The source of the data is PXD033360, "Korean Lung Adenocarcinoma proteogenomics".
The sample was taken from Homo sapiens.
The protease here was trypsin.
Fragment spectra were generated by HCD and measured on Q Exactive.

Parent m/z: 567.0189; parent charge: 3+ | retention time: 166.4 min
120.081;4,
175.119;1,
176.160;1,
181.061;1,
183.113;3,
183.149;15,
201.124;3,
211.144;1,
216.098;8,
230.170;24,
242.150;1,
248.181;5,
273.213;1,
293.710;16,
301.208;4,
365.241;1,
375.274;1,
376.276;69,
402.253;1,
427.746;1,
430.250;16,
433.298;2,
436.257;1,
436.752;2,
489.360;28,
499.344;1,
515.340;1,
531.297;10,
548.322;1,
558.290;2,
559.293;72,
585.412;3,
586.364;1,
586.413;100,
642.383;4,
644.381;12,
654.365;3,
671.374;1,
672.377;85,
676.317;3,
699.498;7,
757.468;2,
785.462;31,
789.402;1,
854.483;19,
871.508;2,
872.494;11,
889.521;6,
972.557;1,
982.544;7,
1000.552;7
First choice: (tmt)-AQ(deam)EILSQLPIK(tmt) (confidence 0.99)
Precursor mass error: +0.9 ppm
Explained intensity: 92%
Bonds covered: 10 of 10
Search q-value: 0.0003
Source protein: Glutaredoxin-1 (GLRX, P35754)
Position in protein: 29-39
Fragment matches: 376.276 = y1, 489.360 = y2, 586.413 = y3, 293.710 = y3^2, 699.498 = y4, 301.208 = b1, 430.250 = b2, 559.293 = b3, 672.377 = b4, 785.462 = b5, 872.494 = b6, 1000.552 = b7, 654.365 = b4-H2O, 854.483 = b6-H2O, 982.544 = b7-H2O, 273.213 = a1, 402.253 = a2, 531.297 = a3, 644.381 = a4, 757.468 = a5, 972.557 = a7, 183.113 = int LS-H2O, 183.149 = int LP-CO, 201.124 = int LS, 211.144 = int LP, 216.098 = int SQ, 242.150 = int QL, 230.170 = whole tag